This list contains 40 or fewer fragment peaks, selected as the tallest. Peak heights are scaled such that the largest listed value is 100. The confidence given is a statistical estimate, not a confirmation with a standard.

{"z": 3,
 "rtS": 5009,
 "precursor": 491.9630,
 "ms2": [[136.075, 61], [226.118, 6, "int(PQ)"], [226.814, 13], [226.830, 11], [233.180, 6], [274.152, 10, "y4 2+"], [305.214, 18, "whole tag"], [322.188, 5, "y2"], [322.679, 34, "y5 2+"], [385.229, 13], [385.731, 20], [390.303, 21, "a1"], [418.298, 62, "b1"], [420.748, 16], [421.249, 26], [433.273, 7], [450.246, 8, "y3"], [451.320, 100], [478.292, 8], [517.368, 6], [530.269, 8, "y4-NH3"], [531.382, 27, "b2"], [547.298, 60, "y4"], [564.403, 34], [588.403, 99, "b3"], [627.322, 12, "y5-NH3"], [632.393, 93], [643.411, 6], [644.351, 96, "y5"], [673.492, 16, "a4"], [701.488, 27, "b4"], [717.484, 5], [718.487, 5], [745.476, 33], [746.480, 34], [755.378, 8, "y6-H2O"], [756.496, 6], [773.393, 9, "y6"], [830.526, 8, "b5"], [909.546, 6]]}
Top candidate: (tmtpro)-LLGLEPPQFR
Assignment confidence: high
Also possible: none
Modifications: a TMTpro tag on the N-terminus | Monoisotopic mass: 1472.8676 Da | Precursor error: -0.3 ppm | Explained intensity: 51% | Backbone bonds with an ion: 8 of 9 | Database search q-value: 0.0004 | Observed mass: 1472.867 Da | Order not fixed by the main ion series: F9-R10

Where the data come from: Proteins were cut into peptides with trypsin. Which instrument? Orbitrap Fusion Lumos.